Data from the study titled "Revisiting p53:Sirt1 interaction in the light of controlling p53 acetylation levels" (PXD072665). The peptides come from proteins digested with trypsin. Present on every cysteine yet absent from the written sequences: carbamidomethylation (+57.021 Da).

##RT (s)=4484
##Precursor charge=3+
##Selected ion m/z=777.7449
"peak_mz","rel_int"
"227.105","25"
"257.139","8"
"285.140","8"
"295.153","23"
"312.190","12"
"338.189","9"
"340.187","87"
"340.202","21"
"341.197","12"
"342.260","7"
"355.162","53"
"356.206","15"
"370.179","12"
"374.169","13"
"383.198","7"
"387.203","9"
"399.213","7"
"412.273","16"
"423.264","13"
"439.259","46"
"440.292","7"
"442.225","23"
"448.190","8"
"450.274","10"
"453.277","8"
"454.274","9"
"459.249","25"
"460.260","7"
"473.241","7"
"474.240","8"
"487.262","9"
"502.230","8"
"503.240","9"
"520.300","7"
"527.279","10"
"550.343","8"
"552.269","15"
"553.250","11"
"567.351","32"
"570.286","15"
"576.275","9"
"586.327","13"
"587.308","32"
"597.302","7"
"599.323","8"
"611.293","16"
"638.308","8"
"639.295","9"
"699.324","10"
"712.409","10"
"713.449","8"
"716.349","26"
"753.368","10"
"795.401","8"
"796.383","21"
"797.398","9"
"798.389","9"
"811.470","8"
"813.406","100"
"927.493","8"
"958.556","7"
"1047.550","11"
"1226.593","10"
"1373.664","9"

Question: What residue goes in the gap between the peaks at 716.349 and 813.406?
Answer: The spacing of 97.057 matches proline (P), whose residue mass is 97.053.

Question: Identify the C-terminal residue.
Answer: Arginine, i.e. R.

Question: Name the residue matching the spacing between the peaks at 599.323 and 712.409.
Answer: The spacing comes out at 113.086. That corresponds to leucine or isoleucine (L/I), residue mass 113.084.

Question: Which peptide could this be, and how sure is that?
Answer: IMKPEIVFFGENLPEQFHR [99%]

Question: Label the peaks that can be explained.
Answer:
- y3, 459.249
- y4, 587.308
- y5, 716.349
- y6, 813.406
- y10, 1226.593
- y11, 1373.664
- b5, 599.323
- b6, 712.409
- b7, 811.470
- b8, 958.556
- y2-NH3, 295.153
- y3-NH3, 442.225
- y4-NH3, 570.286
- y5-NH3, 699.324
- y6-H2O, 795.401
- y6-NH3, 796.383
- b3-NH3, 356.206
- int. PEI, 340.187
- int. PEQ, 355.162
- int. PEIV, 439.259
- int. PEQF, 502.230
- int. PEIVF, 586.327
- int. PEQFH, 639.295

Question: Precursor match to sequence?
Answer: Compared with the calculated m/z (777.7367), the error amounts to +10.6 ppm.

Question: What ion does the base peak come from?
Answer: At m/z 813.406 the ion is y6, which denotes the last 6 residues (PEQFHR), charge 1+.

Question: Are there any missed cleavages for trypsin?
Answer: No.